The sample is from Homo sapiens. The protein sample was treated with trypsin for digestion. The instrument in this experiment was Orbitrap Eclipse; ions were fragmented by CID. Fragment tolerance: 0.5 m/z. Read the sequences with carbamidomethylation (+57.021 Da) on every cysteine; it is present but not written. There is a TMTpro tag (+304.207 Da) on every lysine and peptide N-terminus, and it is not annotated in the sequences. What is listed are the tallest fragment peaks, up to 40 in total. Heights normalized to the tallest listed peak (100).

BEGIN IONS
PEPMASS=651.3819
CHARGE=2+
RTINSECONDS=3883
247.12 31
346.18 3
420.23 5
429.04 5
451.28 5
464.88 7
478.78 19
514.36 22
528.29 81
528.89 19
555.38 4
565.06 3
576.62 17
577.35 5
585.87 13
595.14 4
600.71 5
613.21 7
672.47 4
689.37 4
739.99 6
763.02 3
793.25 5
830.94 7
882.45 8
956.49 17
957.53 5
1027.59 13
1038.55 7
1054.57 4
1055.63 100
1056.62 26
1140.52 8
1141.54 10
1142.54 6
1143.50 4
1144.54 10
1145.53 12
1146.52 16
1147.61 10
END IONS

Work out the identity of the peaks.
247.12 y(2); 346.18 y(3); 613.21 y(6); 882.45 y(8); 420.23 b(1); 689.37 b(3); 956.49 b(6); 478.78 b(6)²⁺; 1055.63 b(7); 528.29 b(7)²⁺; 672.47 b(3)-NH3; 1038.55 b(7)-NH3; 1027.59 a(7); 957.53 b(6)+i; 1056.62 b(7)+i

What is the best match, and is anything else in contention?
DRIPGIVPM, probability 99%

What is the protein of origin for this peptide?
Retinol-binding protein 3 (RBP3, P10745), residues 1009 to 1017.

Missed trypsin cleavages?
1 found, after R2.

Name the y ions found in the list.
y2, y3, y6 and y8.